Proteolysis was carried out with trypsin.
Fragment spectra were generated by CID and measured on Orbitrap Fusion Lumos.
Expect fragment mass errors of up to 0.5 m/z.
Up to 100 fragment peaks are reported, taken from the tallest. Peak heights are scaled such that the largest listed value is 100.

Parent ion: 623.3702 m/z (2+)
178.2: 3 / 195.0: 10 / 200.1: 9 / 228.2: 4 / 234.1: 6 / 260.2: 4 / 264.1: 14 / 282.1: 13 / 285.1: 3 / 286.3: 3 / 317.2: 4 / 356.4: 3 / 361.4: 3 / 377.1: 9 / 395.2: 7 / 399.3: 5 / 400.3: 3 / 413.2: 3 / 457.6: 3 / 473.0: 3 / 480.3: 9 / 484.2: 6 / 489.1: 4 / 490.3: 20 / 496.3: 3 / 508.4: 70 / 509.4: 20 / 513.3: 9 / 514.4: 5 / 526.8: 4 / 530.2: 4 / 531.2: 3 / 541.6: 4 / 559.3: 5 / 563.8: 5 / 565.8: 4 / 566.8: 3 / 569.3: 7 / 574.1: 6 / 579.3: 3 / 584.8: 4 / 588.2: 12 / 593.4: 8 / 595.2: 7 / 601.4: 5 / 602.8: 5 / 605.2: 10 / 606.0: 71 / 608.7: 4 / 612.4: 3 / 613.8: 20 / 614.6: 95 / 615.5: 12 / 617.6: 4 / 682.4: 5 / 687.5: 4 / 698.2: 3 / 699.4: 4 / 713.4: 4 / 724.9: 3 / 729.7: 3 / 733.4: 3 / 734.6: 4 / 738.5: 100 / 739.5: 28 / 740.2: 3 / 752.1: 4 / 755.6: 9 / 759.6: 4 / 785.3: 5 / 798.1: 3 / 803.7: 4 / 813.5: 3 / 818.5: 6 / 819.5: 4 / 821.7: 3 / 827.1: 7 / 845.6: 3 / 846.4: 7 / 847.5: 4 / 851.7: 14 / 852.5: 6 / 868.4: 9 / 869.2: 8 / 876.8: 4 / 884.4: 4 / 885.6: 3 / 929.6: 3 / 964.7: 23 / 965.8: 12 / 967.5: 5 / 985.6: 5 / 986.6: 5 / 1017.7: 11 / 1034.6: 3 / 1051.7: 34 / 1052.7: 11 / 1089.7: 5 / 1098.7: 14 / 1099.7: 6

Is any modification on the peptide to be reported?
Negative.

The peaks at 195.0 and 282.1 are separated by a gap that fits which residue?
The residue matching the gap of 87.1 is serine (S), residue mass 87.0.

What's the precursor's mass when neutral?
The neutral mass is 1244.726 Da, from (m/z − 1.00728) × 2.

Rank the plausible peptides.
GHSLLPQPVGLK
Est. probability: 0.99

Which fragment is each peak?
260.2 [y2], 317.2 [y3], 513.3 [y5], 738.5 [y7], 851.7 [y8], 964.7 [y9], 1051.7 [y10], 195.0 [b2], 282.1 [b3], 395.2 [b4], 508.4 [b5], 733.4 [b7], 929.6 [b9], 399.3 [y4-17], 496.3 [y5-17], 264.1 [b3-18], 490.3 [b5-18], 813.5 [b8-17], 480.3 [a5], 614.6 [precursor-18^2+], 509.4 [b5 13C], 739.5 [y7 13C], 852.5 [y8 13C], 965.8 [y9 13C], 1052.7 [y10 13C]

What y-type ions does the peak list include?
y2, y3, y5, y7, y8, y9 and y10.

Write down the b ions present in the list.
b2, b3, b4, b5, b7 and b9.

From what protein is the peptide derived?
VWFA domain-containing protein (L860_00785, A0A9X5R3M5), residues 784 to 795; it is shared, with other genes numbering 1.

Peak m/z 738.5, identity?
At m/z 738.5: y7, corresponding to the last 7 residues (PQPVGLK), charge 1+.